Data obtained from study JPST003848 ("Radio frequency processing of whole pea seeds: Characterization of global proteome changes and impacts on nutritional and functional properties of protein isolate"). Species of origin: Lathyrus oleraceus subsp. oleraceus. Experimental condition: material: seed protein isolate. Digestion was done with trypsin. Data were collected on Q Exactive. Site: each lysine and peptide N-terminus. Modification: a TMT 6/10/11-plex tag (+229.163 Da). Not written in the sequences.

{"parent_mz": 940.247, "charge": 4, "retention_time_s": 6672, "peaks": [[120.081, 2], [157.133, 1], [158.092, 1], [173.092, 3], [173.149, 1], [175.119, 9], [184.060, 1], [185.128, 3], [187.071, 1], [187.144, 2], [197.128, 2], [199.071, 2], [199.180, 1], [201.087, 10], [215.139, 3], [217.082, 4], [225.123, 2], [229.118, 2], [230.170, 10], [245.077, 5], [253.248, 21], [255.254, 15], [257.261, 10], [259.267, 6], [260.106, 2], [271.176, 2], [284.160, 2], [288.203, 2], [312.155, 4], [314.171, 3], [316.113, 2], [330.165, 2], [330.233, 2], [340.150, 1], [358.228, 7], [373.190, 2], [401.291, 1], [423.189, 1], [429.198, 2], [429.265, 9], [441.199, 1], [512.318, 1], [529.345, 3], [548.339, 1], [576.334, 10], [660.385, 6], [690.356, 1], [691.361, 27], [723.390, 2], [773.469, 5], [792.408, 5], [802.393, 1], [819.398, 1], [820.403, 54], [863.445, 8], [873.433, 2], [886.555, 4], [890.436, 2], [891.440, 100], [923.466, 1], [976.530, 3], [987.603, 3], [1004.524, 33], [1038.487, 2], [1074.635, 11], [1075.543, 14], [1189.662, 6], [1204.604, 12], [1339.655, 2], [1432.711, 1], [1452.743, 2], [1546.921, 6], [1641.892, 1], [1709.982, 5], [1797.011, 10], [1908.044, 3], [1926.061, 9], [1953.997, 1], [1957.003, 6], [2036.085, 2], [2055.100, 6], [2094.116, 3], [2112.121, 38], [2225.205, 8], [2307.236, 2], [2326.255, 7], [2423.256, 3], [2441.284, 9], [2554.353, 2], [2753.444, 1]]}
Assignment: QAFDEAIAELDTLGEESYKDSTLIMQLLR
How sure: 99%
Other possibilities: none
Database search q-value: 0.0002
Order not fixed by the main ion series: A8-E9
Assignments: immonium F at 120.08 | internal AI-CO at 157.13 | y1-NH3 at 158.09 | internal EA-CO at 173.09 | y1 at 175.12 | internal AI at 185.13 | internal GE at 187.07 | internal TL-CO at 187.14 | internal TL-H2O at 197.13 | internal DT-H2O at 199.07 | internal EA at 201.09 | internal TL at 215.14 | internal DT at 217.08 | internal LD at 229.12 | cleaved tag at 230.17 | internal DE at 245.08 | internal MQ at 260.11 | y2-NH3 at 271.18 | y2 at 288.20 | internal LDT-H2O at 312.16 | internal EAI at 314.17 | internal DEA at 316.11 | internal LDT at 330.17 | a1 at 330.23 | b1 at 358.23 | internal IMQ at 373.19 | y3 at 401.29 | internal DEAI at 429.20 | b2 at 429.27 | y4-NH3 at 512.32 | y4 at 529.35 | a3 at 548.34 | b3 at 576.33 | y5 at 660.39 | b4 at 691.36 | internal SYKD at 723.39 | y6 at 773.47 | a5 at 792.41 | b5-H2O at 802.39 | b5 at 820.40 | a6 at 863.45 | b6-H2O at 873.43 | y7 at 886.56 | b6 at 891.44 | a7 at 976.53 | y8 at 987.60 | b7 at 1004.52 | y9 at 1074.64 | y10 at 1189.66 | b9 at 1204.60 | b11 at 1432.71 | y11 at 1546.92 | y12 at 1709.98 | y13 at 1797.01 | y14-H2O at 1908.04 | y14 at 1926.06 | y15 at 2055.10 | y16-H2O at 2094.12 | y16 at 2112.12 | y17 at 2225.21 | y18 at 2326.26 | y19-H2O at 2423.26 | y19 at 2441.28 | y20 at 2554.35